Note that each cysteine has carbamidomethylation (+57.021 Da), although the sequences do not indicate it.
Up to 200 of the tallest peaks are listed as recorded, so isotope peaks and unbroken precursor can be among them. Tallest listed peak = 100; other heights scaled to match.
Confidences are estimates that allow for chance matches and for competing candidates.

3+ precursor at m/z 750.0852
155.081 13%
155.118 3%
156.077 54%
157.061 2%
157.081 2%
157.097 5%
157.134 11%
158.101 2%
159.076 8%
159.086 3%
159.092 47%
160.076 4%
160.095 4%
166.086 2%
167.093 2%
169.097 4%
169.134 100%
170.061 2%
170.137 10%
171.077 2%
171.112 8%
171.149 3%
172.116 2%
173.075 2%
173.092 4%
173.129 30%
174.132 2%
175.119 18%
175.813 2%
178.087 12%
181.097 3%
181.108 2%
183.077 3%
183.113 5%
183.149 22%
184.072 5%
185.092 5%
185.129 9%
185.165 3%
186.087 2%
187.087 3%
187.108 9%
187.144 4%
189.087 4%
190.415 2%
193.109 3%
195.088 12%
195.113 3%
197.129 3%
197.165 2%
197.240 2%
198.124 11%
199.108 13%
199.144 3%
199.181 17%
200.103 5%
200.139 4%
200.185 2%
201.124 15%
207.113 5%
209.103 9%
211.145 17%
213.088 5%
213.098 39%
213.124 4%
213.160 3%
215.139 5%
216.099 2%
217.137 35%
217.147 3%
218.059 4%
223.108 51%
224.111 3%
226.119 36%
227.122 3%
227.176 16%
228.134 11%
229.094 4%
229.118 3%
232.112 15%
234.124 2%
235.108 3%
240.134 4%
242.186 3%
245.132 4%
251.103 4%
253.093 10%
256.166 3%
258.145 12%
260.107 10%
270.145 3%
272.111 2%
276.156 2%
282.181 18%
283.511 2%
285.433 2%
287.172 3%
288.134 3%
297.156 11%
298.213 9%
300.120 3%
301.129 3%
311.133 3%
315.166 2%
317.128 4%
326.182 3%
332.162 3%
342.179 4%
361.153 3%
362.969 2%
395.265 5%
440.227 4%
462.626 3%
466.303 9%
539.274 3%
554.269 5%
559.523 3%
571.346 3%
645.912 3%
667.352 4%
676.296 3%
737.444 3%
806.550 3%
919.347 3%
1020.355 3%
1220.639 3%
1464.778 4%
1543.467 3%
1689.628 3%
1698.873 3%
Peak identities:
y1 +H 156.08
y2 +G 213.10
y3 +L 326.18
y4 +N 440.23
y5 +N 554.27
y6 +L 667.35
b2 +KL 242.19
b8 806.55
y2-H2O 195.09
b8-NH3++ 395.27
y1 13C 157.08
Putative IDs:
  KLPLALAVCGVSLCVLNNLGH: 50%
  other: 50%

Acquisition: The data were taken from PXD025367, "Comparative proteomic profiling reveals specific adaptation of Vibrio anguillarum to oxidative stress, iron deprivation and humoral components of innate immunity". The sample: organism: Vibrio anguillarum. Peptides were produced with trypsin as the protease. Spectra were acquired by HCD fragmentation; the instrument was Q Exactive.